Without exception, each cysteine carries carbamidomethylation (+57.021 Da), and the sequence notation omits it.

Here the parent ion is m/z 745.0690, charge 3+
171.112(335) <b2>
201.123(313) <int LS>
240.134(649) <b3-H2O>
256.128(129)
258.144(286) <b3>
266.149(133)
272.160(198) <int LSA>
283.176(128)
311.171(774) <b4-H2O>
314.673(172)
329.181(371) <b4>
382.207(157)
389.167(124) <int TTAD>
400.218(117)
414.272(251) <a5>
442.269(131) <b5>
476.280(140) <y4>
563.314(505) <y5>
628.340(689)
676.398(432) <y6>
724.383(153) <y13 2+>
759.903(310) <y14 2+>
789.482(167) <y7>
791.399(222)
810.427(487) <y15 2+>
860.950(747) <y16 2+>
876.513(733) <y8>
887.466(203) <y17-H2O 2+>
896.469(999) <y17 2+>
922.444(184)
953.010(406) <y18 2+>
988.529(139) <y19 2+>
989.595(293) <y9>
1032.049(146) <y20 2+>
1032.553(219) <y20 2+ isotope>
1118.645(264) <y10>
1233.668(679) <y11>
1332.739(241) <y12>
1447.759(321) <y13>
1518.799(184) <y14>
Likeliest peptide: GLSALATTADVDEISILSSNKK
Conf.: 0.99
Calculated mass: 2232.1849 Da
Matched intensity: 85%
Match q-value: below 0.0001
From protein: leucine--tRNA ligase (NEZAVI_LOCUS14433, A0A9P0HPD2)
Organism: Nezara viridula
Neutral mass: 2232.185 Da
Order taken from the database: G1-L2, S19-K22

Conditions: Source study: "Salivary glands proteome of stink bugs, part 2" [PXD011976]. The analysed material came from Nezara viridula. The sample: material: salivary glands; sex and stage: mature female; extract: soluble protein extract, trypsin digest. Proteolytic enzyme: trypsin. Instrument: Q Exactive Plus.